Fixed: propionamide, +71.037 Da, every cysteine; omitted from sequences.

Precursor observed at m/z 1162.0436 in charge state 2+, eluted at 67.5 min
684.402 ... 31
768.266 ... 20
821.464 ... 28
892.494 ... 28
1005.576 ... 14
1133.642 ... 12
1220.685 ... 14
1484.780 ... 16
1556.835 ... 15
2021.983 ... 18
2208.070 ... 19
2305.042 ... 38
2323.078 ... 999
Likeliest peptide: DWCYEATYSQLAHPIQQAK - 99%
Mods: only the fixed ones
Theoretical neutral mass: 2322.0739 Da
Error: -0.5 ppm
From protein: Mitochondrial import inner membrane translocase subunit TIM44 (TIMM44, O43615)
Position in protein: 341-359
Ion assignments:
precursor 2323.078
y6 684.402
y7 821.464
y8 892.494
b5 768.266
y18 2208.070
y17 2021.983
y13 1484.780
y9 1005.576
y11 1220.685
y10 1133.642

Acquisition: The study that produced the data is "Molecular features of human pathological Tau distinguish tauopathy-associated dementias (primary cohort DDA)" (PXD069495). In terms of species, the sample is from Homo sapiens. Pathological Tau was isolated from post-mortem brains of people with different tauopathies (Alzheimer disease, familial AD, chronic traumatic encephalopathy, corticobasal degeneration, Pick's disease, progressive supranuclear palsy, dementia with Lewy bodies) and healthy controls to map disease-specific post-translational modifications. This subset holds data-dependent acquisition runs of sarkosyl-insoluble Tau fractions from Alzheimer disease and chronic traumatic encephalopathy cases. Recorded for this sample: material: cerebral cortex; clinical group: chronic traumatic encephalopathy; extract: sarkosyl-insoluble fraction. Digestion of the proteins employed trypsin. The instrument in this experiment was timsTOF Pro.